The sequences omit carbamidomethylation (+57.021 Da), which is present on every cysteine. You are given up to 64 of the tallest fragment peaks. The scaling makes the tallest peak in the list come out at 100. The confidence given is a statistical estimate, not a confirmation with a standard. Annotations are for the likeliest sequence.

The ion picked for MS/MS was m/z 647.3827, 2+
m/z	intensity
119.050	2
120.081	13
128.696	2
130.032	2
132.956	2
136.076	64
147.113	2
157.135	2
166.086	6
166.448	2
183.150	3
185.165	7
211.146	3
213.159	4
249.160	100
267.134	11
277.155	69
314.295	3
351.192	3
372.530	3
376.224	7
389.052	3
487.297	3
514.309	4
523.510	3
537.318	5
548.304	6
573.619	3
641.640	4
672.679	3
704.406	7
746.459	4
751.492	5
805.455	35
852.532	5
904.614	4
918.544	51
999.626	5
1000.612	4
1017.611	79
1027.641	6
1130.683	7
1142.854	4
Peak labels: 166.086 y1 +F, 267.134 y2 +T, 548.304 y5 +PLA, 704.406 y6 +R, 805.455 y7 +T, 918.544 y8 +I, 1017.611 y9 +V, 1130.683 y10 +L, 277.155 b2 +YL, 376.224 b3 +V, 746.459 b6 +ITR, 1027.641 b9 +PLA, 514.309 b9^2, 249.160 a2, 183.150 int(PL-CO), 185.165 int(LV-CO), 211.146 int(PL), 213.159 int(LV), 120.081 immonium F, 136.076 immonium Y
Putative peptide: YLVITRPLATF
Confidence: 99%
Mods: none; Calculated mass: 1292.7493 Da; Error: +1.2 ppm; Protein match: Melanopsin (OPN4, Q9UHM6); Protein positions: 169-179; Protein's organism: Homo sapiens; Residues the ladder does not order: P7-A9

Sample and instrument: The sample material stems from Homo sapiens. The spectra were recorded with HCD fragmentation.